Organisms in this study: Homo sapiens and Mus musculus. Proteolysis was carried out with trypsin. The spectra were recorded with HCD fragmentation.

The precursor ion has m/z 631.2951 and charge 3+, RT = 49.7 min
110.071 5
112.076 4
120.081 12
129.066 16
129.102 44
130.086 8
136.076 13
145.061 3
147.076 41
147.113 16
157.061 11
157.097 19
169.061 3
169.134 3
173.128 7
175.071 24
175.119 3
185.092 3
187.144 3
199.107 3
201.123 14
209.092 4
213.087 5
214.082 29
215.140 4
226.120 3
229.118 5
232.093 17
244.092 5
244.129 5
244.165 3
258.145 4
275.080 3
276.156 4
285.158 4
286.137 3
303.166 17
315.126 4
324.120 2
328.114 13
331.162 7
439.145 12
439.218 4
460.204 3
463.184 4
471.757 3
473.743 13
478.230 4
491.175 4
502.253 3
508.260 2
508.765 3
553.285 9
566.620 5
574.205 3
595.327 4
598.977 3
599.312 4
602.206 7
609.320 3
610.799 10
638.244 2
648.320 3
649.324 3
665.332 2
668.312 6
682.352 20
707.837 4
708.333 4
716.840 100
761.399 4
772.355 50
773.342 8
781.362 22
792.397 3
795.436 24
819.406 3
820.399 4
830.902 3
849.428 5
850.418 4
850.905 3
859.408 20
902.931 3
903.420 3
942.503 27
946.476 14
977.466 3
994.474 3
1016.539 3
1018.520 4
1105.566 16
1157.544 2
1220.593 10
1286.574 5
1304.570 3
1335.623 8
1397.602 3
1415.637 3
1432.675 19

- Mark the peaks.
    147.113 y(1) +K
  276.156 y(2) +E
  439.218 y(3) +Y
  682.352 y(5) +SR
  795.436 y(6) +L
  942.503 y(7) +F
  471.757 y(7)²⁺
  1105.566 y(8) +Y
  553.285 y(8)²⁺
  1220.593 y(9) +D
  610.799 y(9)²⁺
  1335.623 y(10) +D
  668.312 y(10)²⁺
  1432.675 y(11) +P
  716.840 y(11)²⁺
  781.362 y(12)²⁺ +E
  830.902 y(13)²⁺ +V
  859.408 y(14)²⁺ +G
  175.071 b(2) +SS
  232.093 b(3) +G
  331.162 b(4) +V
  460.204 b(5) +E
  129.102 y(1)-H2O
  130.086 y(1)-NH3
  258.145 y(2)-H2O
  665.332 y(5)-NH3
  1415.637 y(11)-NH3
  707.837 y(11)-H2O²⁺
  708.333 y(11)-NH3²⁺
  772.355 y(12)-H2O²⁺
  157.061 b(2)-H2O
  214.082 b(3)-H2O
  147.076 a(2)
  303.166 a(4)
  145.061 SG internal
  157.097 GV internal
  173.128 LS-CO internal
  185.092 PD-CO internal
  201.123 LS internal
  213.087 PD internal
  226.120 SGV-H2O internal
  229.118 VE internal
  244.129 SGV internal
  286.137 GVE internal
  328.114 PDD internal
  491.175 PDDY internal
  638.244 PDDYF internal
  120.081 imm(F)
  136.076 imm(Y)

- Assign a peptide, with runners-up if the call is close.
  SSGVEPDDYFLSRYEK (near certain)

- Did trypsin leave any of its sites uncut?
  Missed cleavage count: 1; located after R13.

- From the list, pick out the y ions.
  y1, y2, y3, y5, y6, y7, y8, y9, y10, y11, y12, y13 and y14.

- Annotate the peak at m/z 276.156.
  The annotation at m/z 276.156 is y(2), which stands for the last 2 residues (EK), charge 1+.